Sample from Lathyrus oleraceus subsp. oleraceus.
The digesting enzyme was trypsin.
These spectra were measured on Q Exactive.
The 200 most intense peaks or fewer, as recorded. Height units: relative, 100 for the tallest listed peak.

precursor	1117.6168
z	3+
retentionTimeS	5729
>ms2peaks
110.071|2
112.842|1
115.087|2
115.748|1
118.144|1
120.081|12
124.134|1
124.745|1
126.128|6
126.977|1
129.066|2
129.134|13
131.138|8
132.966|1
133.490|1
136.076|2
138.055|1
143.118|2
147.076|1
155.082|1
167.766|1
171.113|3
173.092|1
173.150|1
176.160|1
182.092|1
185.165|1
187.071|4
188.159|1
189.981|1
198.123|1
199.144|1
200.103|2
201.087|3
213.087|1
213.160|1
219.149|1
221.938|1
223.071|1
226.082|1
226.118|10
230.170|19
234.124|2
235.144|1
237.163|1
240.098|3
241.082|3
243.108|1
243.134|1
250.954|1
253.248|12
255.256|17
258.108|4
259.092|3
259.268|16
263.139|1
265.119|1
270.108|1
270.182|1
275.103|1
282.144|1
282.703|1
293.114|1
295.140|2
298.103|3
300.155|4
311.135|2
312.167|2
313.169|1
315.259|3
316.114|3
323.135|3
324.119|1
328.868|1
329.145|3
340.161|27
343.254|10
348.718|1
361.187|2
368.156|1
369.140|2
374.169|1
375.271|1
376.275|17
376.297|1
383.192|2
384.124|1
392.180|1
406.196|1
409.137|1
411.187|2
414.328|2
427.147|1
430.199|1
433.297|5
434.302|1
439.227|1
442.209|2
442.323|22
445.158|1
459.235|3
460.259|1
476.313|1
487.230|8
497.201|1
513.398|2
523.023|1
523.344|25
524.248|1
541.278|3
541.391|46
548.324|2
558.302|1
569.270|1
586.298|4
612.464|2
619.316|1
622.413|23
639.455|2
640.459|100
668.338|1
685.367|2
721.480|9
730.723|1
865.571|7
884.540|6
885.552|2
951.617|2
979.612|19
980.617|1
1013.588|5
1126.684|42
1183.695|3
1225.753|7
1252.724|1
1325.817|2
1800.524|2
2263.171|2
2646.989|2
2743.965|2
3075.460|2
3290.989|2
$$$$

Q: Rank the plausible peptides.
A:
1. (tmt)-LVVVPQNFVVAEQAGEEEGLEYVVFK(tmt)	95%

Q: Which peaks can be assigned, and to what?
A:
y1	376.275
y2	523.344
y3	622.413
y4	721.480
y5	884.540
y6	1013.588
y8	1183.695
b1	343.254
b2	442.323
b3	541.391
b4	640.459
b6	865.571
b7	979.612
b8	1126.684
b9	1225.753
a1	315.259
a2	414.328
a3	513.398
a4	612.464
a7	951.617
int(AG)	129.066
int(VA-CO)	143.118
int(VA)	171.113
int(AE-CO)	173.092
int(GE)	187.071
int(PQ-CO)	198.123
int(VV)	199.144
int(QA)	200.103
int(AE)	201.087
int(PQ)	226.118
int(YV-CO)	235.144
int(EQ-H2O)	240.098
int(EE-H2O)	241.082
int(QN)	243.108
int(LE)	243.134
int(EQ)	258.108
int(EE)	259.092
int(YV)	263.139
int(EY-CO)	265.119
int(VVA)	270.182
int(EY-H2O)	275.103
int(VAE-H2O)	282.144
int(EY)	293.114
int(GEE-H2O)	298.103
int(VAE)	300.155
int(AEQ-H2O)	311.135
int(GEE)	316.114
int(AEQ)	329.145
int(PQN)	340.161
int(NFV)	361.187
int(EYV-H2O)	374.169
int(EYV)	392.180
int(LEY)	406.196
int(VPQN)	439.227
int(GEEE)	445.158
int(NFVV)	460.259
int(PQNF)	487.230
int(PQNFV)	586.298
int(PQNFVV)	685.367
imm. F	120.081
imm. Y	136.076
intact tag	230.170
tag reporter	126.128
tag reporter	129.134
tag reporter	131.138
b7 M+1	980.617

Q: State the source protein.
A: Legumin J (LEGJ, P05692, Pisum sativum), residues 423 to 448 (not unique: other genes encoding it, 3).

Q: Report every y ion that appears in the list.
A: y1, y2, y3, y4, y5, y6 and y8.

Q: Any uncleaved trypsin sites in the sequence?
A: None.

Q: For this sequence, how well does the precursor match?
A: That is an error of +2.1 ppm, since the calculated m/z is 1117.6145.